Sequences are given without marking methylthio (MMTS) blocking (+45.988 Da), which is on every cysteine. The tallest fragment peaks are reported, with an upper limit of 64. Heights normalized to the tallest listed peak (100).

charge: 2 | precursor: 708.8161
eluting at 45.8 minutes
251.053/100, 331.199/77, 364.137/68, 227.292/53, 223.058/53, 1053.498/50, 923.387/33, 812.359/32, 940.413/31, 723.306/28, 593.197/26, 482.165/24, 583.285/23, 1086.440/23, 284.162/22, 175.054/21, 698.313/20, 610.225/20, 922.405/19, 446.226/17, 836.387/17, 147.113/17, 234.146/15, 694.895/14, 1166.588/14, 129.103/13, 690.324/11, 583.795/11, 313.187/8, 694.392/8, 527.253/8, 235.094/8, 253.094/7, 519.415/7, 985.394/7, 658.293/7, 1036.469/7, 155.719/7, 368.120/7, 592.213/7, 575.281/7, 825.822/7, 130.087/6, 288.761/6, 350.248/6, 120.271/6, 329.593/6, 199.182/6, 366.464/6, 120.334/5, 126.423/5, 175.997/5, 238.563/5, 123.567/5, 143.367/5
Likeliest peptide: TCLLQNDHDPSK (prob. 99%)
Modified residues: only the fixed ones | Monoisotopic mass: 1415.6173 Da | Error: +0.2 ppm | Explained intensity: 68%
Labelled peaks: 251.053 is b2, 331.199 is y3, 364.137 is b3, 223.058 is a2, 1053.498 is y9, 923.387 is y8-NH3, 812.359 is y7, 940.413 is y8, 482.165 is int(NDHD), 583.285 is y5, 1086.440 is b9, 698.313 is y6, 922.405 is y8-H2O, 446.226 is y4, 147.113 is y1, 234.146 is y2, 1166.588 is y10, 129.103 is y1-H2O, 583.795 is y10++, 313.187 is y3-H2O, 527.253 is y9++, 253.094 is int(DH), 658.293 is y11++, 1036.469 is y9-NH3, 368.120 is int(DHD), 575.281 is y10-NH3++, 130.087 is y1-NH3

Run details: The sample originates from Arabidopsis thaliana. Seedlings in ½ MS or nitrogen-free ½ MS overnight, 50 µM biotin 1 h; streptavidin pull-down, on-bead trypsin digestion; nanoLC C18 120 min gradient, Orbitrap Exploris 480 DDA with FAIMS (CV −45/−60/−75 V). Sample conditions: strain: Col-0; material: seedlings, 7-day-old; extract: streptavidin pull-down of biotinylated proteins, on-bead trypsin digest. Digestion protease: trypsin. Fragment spectra were generated by HCD and measured on Orbitrap Exploris 480.